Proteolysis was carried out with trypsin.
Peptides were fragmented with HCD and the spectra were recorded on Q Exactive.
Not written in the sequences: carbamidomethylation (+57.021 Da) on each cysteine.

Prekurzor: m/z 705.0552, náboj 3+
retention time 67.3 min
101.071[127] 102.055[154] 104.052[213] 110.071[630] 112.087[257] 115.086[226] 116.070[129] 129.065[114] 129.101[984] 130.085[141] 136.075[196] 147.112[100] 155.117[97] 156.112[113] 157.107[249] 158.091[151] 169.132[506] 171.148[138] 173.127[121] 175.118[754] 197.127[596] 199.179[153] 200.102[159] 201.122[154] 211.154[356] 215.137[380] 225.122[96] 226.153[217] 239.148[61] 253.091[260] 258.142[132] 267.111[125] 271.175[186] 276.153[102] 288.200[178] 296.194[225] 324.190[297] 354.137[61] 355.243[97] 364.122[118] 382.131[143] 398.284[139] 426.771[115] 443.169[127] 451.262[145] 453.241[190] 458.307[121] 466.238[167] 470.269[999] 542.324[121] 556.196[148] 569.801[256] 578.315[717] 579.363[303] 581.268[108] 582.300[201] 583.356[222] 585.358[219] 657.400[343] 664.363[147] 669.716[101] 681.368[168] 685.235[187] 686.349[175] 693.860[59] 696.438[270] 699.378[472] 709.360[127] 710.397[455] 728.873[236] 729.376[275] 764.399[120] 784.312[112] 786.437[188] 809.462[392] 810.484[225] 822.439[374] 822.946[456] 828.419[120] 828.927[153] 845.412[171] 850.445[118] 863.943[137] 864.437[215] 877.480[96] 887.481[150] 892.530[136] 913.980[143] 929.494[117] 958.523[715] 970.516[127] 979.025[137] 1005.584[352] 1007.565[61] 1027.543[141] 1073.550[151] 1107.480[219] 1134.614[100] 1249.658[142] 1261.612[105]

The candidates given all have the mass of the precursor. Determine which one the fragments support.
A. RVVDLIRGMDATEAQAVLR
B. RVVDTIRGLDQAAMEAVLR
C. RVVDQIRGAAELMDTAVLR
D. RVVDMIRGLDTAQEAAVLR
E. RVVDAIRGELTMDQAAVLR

It is A, RVVDLIRGMDATEAQAVLR. How many b and y ions does each candidate match? 24 for A, 10 for B, 10 for C, 15 for D and 13 for E.

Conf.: 99%
Labelled peaks: 470.269: b_4; 175.118: y_1; 578.315: b_10++; 958.523: y_9; 699.378: precursor-NH3+++; 822.946: y_15++ 13C; 822.439: y_15++; 657.400: y_6; 729.376: b_13++ 13C; 696.438: b_6; 112.087: immonium R-NH3; 569.801: b_10-NH3++; 157.107: y_1-H2O; 728.873: b_13++; 583.356: b_5; 864.437: b_16++ 13C; 104.052: immonium M; 453.241: b_4-NH3; 786.437: y_7; 271.175: y_2-NH3; 288.200: y_2; 102.055: immonium E; 828.927: b_15++ 13C; 1073.550: y_10; 158.091: y_1-NH3; 887.481: y_8; 664.363: b_12++; 863.943: b_16++; 979.025: y_18++; 892.530: b_8-NH3; 709.360: y_13++; 101.071: immonium Q; 970.516: y_18-NH3++; 458.307: y_4; 828.419: b_15++; 764.399: b_14++; 929.494: y_17++; 426.771: b_7++; 1261.612: y_12; 355.243: b_3; 239.148: b_2-NH3